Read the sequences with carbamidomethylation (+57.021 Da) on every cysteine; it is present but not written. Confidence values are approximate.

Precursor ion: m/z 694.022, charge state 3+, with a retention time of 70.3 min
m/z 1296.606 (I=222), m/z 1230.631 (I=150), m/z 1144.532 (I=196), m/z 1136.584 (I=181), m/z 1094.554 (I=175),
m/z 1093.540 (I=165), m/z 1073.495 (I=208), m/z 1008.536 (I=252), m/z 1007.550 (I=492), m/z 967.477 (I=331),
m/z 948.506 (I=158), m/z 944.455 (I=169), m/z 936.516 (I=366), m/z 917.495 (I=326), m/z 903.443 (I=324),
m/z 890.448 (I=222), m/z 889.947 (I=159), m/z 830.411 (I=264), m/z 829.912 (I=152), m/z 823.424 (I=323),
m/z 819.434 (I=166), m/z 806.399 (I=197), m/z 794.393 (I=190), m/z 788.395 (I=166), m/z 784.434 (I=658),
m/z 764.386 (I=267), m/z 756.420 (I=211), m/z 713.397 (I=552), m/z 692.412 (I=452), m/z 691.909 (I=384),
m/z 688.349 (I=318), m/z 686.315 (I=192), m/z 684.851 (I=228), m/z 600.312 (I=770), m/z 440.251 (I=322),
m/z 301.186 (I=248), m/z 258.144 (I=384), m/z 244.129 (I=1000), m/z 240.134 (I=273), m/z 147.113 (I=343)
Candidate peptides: {"RADTVGLACEAINRMFQK": "almost certain, 99%"}
Modifications: only the fixed ones; Calculated mass: 2079.0354 Da; Explained intensity: 55%; Bonds covered: 11 of 17; From protein: DnaJ homolog subfamily C member 13 (DNAJC13, O75165); Order not fixed by the main ion series: R1-G6, N13-R14
Fragment ions: 147.113 is y1, 258.144 is y2-NH3, 600.312 is b6, 688.349 is p-NH3(3+), 713.397 is b7, 764.386 is b14(2+), 784.434 is b8, 806.399 is y6-NH3, 823.424 is y6, 829.912 is b15(2+), 830.411 is b15(2+) M+1, 903.443 is b16(2+), 936.516 is y7, 944.455 is b9, 967.477 is b17(2+), 1007.550 is y8, 1073.495 is b10, 1136.584 is y9, 1144.532 is b11, 1296.606 is y10

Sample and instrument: The sample is from Homo sapiens. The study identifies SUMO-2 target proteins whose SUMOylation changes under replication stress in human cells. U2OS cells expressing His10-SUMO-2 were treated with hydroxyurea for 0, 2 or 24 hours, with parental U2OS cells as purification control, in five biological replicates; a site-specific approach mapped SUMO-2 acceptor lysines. Sample conditions: strain: U2OS; treatment: untreated; time: 0 h; extract: His10-SUMO-2 conjugate purification (denaturing). Proteins were cut into peptides with trypsin. Fragmentation mode: HCD.